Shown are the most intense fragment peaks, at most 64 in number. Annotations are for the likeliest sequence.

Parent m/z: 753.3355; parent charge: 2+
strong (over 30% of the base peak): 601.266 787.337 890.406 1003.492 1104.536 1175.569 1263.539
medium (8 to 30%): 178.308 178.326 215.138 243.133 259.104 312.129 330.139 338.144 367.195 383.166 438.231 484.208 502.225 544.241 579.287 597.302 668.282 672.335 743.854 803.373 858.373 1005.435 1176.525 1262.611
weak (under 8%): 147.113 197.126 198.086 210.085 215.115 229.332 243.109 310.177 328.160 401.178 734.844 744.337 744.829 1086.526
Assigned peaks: 1263.539 = y12, 787.337 = y7, 601.266 = y6, 858.373 = y8, 243.133 = b2, 484.208 = b5-NH3, 215.138 = a2, 1005.435 = y9, 1176.525 = y11, 259.104 = int SGN, 338.144 = int EHA, 544.241 = y5, 744.337 = precursor-H2O^2+, 744.829 = precursor-NH3^2+, 328.160 = y3
Possible peptides:
  LESGNFAWGSEHAT - 0.99
Modifications: none
Molecular formula: C66H92N18O23
Precursor error: -1.2 ppm
Intensity explained: 32%
Bonds covered: 8 of 13
Observed mass: 1504.656 Da
Termini: one end was not made by the enzyme

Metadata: Species in the dataset: Yarrowia lipolytica and Rhodotorula toruloides. Sample conditions: strain: IFO0880; material: cells; method: label-free data-dependent acquisition, Orbitrap Fusion Lumos. The digest was prepared with trypsin. Fragmentation | HCD.